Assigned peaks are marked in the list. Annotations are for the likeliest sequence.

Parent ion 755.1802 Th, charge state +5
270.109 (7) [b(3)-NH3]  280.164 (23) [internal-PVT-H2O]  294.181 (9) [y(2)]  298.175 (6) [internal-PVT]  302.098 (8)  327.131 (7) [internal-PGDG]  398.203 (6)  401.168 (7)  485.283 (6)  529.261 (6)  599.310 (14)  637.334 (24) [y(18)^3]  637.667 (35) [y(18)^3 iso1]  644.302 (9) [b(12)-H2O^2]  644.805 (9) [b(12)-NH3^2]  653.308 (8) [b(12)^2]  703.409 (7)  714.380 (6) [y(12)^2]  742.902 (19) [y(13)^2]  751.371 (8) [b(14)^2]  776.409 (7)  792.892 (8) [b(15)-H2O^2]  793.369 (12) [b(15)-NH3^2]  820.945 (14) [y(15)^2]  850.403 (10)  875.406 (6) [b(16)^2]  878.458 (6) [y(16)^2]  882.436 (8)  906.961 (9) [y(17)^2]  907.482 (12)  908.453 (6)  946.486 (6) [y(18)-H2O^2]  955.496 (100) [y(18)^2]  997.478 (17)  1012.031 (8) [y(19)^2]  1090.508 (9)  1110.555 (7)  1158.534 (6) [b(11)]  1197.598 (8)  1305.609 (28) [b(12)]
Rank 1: SQAEDVRVEGSFPVTM[+15.9949]LPGDGVGPELMHAVKEVFK - 90%
Mods: oxidation on M16; Formula: C166H263N43O53S2; Calculated monoisotopic mass: 3770.8648 Da; Precursor error: -0.0 ppm; Share of listed intensity explained: 73%; Cleavages seen: 11 of 34; Residues the ladder does not order: S1-S11, P13-V14, T15-M16, G21-V22, P24-V33, F34-K35

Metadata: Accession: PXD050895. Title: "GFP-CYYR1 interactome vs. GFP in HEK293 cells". The sample material stems from Homo sapiens. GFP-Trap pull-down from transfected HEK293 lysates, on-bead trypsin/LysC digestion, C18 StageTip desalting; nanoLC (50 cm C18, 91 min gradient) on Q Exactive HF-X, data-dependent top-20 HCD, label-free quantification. Experimental condition: strain: HEK293; material: cell lysate; extract: GFP-Trap affinity pull-down. Peptides were produced with trypsin as the protease. Which instrument and fragmentation? Q Exactive HF-X and HCD.